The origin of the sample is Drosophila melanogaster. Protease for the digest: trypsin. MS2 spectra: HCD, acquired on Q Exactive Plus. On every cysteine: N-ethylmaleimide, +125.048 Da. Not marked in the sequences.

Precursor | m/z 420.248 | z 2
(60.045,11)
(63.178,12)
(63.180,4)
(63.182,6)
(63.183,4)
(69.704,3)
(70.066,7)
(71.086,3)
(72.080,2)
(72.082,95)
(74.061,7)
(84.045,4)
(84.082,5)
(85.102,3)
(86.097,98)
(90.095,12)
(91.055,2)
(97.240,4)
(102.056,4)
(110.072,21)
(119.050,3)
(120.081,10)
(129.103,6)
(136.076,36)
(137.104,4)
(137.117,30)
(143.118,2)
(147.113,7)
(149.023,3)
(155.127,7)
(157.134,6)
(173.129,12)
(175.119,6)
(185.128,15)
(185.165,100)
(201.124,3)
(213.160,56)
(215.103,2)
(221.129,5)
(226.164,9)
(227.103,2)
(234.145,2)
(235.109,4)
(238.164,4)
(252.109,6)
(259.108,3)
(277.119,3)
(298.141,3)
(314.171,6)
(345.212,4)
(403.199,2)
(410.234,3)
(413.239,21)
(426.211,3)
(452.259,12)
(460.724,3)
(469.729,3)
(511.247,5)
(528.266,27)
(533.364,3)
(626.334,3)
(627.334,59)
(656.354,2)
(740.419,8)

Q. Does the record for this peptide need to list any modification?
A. Yes. Modification list: a heavy SILAC label on R7.

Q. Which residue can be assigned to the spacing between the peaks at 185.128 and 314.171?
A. They sit 129.043 apart, and that matches glutamate (E) (residue mass 129.043).

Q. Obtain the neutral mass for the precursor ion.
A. With 1.00728 as the proton mass, (m/z − 1.00728) × 2 = 838.481 Da.

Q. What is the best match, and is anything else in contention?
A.
1) VLVDVER[Label:13C(6)15N(4)] (prob. 0.99)

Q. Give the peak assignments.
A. imm(V) (72.08), imm(E-H2O) (84.05), imm(L/I) (86.10), imm(E) (102.06), y1 (185.13), a2 (185.17), b2 (213.16), internal VD (215.10), y2 (314.17), y3 (413.24), y4 (528.27), y5 (627.33), y6 (740.42)

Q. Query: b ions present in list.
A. b2.